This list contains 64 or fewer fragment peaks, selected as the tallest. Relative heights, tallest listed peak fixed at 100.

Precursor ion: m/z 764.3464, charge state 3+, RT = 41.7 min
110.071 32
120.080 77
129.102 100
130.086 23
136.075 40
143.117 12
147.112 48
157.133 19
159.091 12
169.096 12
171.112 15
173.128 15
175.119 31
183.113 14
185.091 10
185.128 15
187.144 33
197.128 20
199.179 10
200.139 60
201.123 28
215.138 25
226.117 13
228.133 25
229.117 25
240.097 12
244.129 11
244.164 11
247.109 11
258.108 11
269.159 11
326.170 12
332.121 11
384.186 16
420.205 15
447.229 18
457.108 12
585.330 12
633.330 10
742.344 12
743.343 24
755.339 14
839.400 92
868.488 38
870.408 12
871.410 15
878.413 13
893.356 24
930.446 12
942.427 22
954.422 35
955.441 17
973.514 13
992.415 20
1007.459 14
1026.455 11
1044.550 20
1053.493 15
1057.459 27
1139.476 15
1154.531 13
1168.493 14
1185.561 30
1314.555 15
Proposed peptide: DSFADKNDVM(+15.99)VVDPSADFFR, probability 90%
Modifications: oxidation on M10 | Calculated monoisotopic mass: 2290.0212 Da | Precursor mass error: -1.7 ppm | Explained intensity: 25% | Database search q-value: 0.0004 | Measured neutral mass: 2290.017 Da | Residues whose order the peaks leave open: D1-D5, K6-D8, S15-F19
Assignments: 175.119 y1, 742.344 y6, 839.400 y7, 420.205 y7++, 954.422 y8, 1053.493 y9, 878.413 y15++, 893.356 b8, 992.415 b9, 1139.476 b10, 332.121 b3-H2O, 120.080 Imm-F

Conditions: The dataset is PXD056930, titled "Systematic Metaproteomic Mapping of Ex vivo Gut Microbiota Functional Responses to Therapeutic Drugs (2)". Sample conditions: organism: human gut metagenome; material: feces (ex vivo cultured gut microbiota). Protease for the digest: trypsin. MS/MS on Orbitrap Exploris 480, fragmentation by HCD.